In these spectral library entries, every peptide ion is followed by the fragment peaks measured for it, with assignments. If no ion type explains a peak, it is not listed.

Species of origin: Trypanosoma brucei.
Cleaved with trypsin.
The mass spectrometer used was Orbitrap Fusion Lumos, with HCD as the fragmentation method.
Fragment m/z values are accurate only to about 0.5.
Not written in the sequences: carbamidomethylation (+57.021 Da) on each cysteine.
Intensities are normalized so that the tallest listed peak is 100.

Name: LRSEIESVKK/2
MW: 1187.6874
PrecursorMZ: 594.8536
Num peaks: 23
129.1 100 y(1)-H2O
147.1 22 y(1)
253.2 8 b(2)-NH3
257.2 7 y(2)-H2O
275.2 22 y(2)
461.3 4 y(4)
469.3 4 b(4)-NH3
486.3 8 b(4)
599.4 7 b(5)
700.5 4 a(6)
728.5 21 b(6)
729.5 6 b(6) isotope
787.5 8 a(7)
797.5 13 b(7)-H2O
815.5 38 b(7)
816.5 13 b(7) isotope
886.6 55 a(8)
896.5 4 b(8)-H2O
914.6 33 b(8)
915.5 15 b(8) isotope
919.6 4 y(8)
1042.7 23 b(9)
1043.7 16 b(9) isotope
Reliability: 99%

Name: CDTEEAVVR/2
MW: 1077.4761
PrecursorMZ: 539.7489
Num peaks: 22
133.1 56 a(1)
157.1 25 y(1)-H2O
158.1 29 y(1)-NH3
175.1 79 y(1)
248.2 20 a(2)
259.1 17 b(2)-NH3
274.2 25 y(2)
276.1 52 b(2)
359.2 22 b(3)-H2O
373.3 26 y(3)
377.2 28 b(3)
427.3 30 y(4)-NH3
444.4 73 y(4)
445.4 18 y(4) isotope
573.4 91 y(5)
574.3 26 y(5) isotope
702.4 58 y(6)
703.4 28 y(6) isotope
803.5 100 y(7)
804.5 45 y(7) isotope
918.5 41 y(8)
919.6 26 y(8) isotope
Reliability: 99%

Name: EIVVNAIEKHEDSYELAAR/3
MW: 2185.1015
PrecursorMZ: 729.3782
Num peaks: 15
159.1 26 y(3)++
175.2 32 y(1)
215.2 100 a(2)
225.2 26 b(2)-H2O
243.1 71 b(2)
342.2 30 b(3)
608.5 28 b(6)-H2O
809.5 27 y(7)
816.7 30 y(14)++
873.6 56 y(15)++
923.1 41 y(16)++
972.7 39 y(17)++
1053.6 33 y(9)
1190.6 53 y(10)
1191.6 30 y(10) isotope
Reliability: 99%

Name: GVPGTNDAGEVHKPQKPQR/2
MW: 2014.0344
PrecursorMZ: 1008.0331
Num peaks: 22
175.2 4 y(1)
400.2 11 y(3)
528.4 3 y(4)
688.0 8 y(12)++
753.6 40 y(6)
754.5 15 y(6) isotope
853.3 4 y(15)++
881.7 12 y(7) or y(16)++
921.4 11 b(18)++ or y(17)-H2O++
930.3 100 y(17)++
1018.7 12 y(8)
1019.7 6 y(8) isotope
1106.6 10 a(12)
1117.7 7 y(9)
1118.8 4 y(9) isotope
1134.6 3 b(12)
1262.7 10 b(13)
1263.7 7 b(13) isotope
1303.8 7 y(11)
1304.9 4 y(11) isotope
1374.9 6 y(12)
1375.9 5 y(12) isotope
Reliability: 99%

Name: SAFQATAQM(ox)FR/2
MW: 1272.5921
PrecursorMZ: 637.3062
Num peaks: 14
120.1 100 imm(F)
131.2 35 a(2)
159.1 28 b(2)
175.1 34 y(1)
305.1 16 y(2)-NH3
306.2 17 b(3)
505.2 15 b(5)
597.4 17 y(4)
668.4 17 y(5)
769.5 32 y(6)
770.5 18 y(6) isotope
840.5 40 y(7)
841.5 18 y(7) isotope
968.5 15 y(8)
Reliability: 99%